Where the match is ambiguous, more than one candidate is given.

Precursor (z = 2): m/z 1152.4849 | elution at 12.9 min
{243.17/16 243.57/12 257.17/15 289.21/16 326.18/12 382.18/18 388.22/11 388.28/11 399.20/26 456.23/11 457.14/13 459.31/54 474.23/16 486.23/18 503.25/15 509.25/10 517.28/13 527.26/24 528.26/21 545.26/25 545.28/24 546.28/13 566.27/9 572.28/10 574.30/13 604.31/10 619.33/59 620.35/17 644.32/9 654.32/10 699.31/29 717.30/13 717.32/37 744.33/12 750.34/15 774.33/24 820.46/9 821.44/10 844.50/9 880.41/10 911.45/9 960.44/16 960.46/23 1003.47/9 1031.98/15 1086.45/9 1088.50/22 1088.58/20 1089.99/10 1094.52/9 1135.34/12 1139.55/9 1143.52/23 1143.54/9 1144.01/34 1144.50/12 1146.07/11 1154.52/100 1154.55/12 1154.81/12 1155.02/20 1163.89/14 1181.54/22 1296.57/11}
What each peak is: 289.21 -> y2 +NR, 388.22 -> y3 +V, 459.31 -> y4 +A, 619.33 -> y5 +C(+57.02), 1094.52 -> y9, 1181.54 -> y10 +S, 880.41 -> y16(2+), 1088.50 -> y22(2+), 243.17 -> b4, 474.23 -> b7 +GSS, 545.26 -> b8 +A, 717.32 -> b10 +GN(+0.98), 774.33 -> b11 +G, 960.46 -> b13 +SV, 456.23 -> b7-18, 527.26 -> b8-18, 699.31 -> b10-18, 517.28 -> a8, 574.30 -> a9, 1143.52 -> precursor-18(2+), 620.35 -> y5 M+1
Top candidate: GAGGGSSAGN(+0.98)GSVYSC(+57.02)DSLC(+57.02)AVNR - 95%
Molecular formula: C89H142N30O38S2 | Matched intensity: 42% | Protein's organism: Saccharomyces cerevisiae | Stretches of unproven order: G1-A2, G5-S7, G9-N10, S12-V13, C16-L19, N23-R24

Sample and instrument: Sample organism: Saccharomyces cerevisiae. Vacuoles isolated from stationary-phase yeast cells; label-free LC-MS/MS acquired on Orbitrap Eclipse and timsTOF Pro for cross-validation. The sample: strain: BY4741; material: isolated vacuoles; genotype: vps35 deletion; time: stationary phase. Proteins were subjected to digestion with trypsin. Fragment masses are of low resolution, good to about 0.5 m/z.